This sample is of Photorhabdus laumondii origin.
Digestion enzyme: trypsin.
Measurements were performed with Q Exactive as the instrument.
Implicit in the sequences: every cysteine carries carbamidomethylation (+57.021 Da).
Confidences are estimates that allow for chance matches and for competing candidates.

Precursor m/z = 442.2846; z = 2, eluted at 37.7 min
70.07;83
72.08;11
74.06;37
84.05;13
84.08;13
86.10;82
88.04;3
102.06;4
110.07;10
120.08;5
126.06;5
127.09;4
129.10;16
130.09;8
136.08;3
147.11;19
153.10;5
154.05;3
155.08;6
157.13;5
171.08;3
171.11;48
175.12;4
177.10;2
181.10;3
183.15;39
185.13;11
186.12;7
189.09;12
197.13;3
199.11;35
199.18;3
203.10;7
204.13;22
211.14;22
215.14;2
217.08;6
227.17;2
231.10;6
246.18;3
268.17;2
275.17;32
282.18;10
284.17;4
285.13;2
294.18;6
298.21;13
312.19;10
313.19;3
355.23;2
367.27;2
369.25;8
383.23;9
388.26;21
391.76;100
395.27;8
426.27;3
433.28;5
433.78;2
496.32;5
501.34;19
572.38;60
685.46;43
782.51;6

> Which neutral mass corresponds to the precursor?
Take the m/z, subtract 1.00728, multiply what remains by 2, and you get 882.555 Da.

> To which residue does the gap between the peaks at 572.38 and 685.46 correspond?
It works out to 113.08, which fits leucine or isoleucine (L/I) (residue mass 113.08).

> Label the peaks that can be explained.
147.11 [y1+ +K], 204.13 [y2+ +G], 275.17 [y3+ +A], 388.26 [y4+ +I], 501.34 [y5+ +I], 572.38 [y6+ +A], 685.46 [y7+ +L], 782.51 [y8+ +P], 391.76 [y8++], 199.11 [b2+ +TP], 312.19 [b3+ +L], 383.23 [b4+ +A], 496.32 [b5+ +I], 129.10 [y1-H2O+], 130.09 [y1-NH3+], 186.12 [y2-H2O+], 181.10 [b2-H2O+], 294.18 [b3-H2O+], 74.06 [a1+], 171.11 [a2+], 355.23 [a4+], 157.13 [int(LA-CO)], 183.15 [int(PL-CO)], 185.13 [int(LA)], 199.18 [int(II-CO)], 211.14 [int(PL)], 227.17 [int(II)], 282.18 [int(PLA)], 298.21 [int(LAI)], 369.25 [int(AIIA)], 395.27 [int(PLAI)], 70.07 [Imm-P], 84.08 [Imm-K-NH3], 86.10 [Imm-L/I]

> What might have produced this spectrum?
TPLAIIAGK
Certainty: almost certain
Alternatives: nothing close

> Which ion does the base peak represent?
m/z 391.76 corresponds to y8++, i.e. the last 8 residues (PLAIIAGK), charge 2+.